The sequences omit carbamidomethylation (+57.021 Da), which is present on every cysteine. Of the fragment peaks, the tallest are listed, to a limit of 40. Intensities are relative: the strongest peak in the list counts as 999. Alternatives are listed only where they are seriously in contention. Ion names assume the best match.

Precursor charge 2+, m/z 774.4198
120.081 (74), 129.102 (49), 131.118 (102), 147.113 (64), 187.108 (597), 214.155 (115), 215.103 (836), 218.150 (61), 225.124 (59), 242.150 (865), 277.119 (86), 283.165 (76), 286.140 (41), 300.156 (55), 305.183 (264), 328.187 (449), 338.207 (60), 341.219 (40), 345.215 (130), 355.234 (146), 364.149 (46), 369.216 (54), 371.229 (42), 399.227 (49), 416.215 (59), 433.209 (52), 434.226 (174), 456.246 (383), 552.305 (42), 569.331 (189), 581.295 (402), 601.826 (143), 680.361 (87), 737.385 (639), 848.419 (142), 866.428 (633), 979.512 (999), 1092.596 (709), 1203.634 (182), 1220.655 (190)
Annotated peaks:
ion	m/z
y9	979.512
LQ internal	242.150
b2	215.103
y10	1092.596
y7	737.385
y8	866.428
a2	187.108
b3	328.187
y5	581.295
b4	456.246
y3	305.183
y11	1220.655
b5	569.331
y11-NH3	1203.634
y4	434.226
LQI internal	355.234
y11-H2O++	601.826
y8-H2O	848.419
LQ-CO internal	214.155
y6	680.361
FE internal	277.119
imm F	120.081
y1	147.113
y2	218.150
y4-H2O	416.215
IEG internal	300.156
EGVF internal	433.209
y1-H2O	129.102
IEGV internal	399.227
FES internal	364.149
b5-NH3	552.305
EGV internal	286.140
VLQ internal	341.219
Peptide: DVLQIIEGVFESAK, 99%
PTMs: none
Formula: C70H114N16O23
Precursor error: +0.5 ppm
Matched intensity: 94%
From protein: Oxidoreductase (FUG_LOCUS511796, A0A4U9EPK0)
Order not fixed by the main ion series: D1-V2

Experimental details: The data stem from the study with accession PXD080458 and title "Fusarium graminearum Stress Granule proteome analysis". The sample was obtained from Fusarium graminearum. The proteins had been digested by trypsin. Acquired on Q Exactive.